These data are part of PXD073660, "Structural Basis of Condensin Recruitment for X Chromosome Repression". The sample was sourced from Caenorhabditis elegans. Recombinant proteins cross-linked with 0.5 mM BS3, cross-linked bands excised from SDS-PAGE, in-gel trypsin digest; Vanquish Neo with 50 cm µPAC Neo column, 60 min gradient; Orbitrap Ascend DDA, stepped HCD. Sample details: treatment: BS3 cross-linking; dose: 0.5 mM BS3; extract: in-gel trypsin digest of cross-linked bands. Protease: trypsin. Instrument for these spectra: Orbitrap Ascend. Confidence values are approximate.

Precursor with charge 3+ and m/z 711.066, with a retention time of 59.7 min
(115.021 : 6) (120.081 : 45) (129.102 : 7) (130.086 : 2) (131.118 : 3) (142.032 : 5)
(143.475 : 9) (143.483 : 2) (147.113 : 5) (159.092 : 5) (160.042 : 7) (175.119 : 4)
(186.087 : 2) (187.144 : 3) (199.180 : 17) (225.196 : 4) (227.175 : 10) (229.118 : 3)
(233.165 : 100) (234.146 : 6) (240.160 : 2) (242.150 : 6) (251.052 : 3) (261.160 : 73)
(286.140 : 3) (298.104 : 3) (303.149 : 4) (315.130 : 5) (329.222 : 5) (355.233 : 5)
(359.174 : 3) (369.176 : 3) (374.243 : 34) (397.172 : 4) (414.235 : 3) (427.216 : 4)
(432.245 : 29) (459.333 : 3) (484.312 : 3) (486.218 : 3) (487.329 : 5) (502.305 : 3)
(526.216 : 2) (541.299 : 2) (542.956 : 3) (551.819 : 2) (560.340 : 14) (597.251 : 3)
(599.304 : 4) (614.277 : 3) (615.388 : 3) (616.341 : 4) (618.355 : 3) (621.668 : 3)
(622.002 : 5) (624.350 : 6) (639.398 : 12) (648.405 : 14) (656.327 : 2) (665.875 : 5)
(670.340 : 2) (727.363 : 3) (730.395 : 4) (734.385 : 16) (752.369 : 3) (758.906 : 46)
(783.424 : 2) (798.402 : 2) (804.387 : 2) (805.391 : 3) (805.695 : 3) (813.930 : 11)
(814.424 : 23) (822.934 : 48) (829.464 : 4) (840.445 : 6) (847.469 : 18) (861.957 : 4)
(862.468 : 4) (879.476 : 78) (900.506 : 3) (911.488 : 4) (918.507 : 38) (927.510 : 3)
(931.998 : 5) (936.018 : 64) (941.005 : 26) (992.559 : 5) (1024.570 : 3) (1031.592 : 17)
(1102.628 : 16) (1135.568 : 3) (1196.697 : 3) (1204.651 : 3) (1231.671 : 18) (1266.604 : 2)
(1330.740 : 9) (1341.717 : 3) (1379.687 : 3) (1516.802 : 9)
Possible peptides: no confident match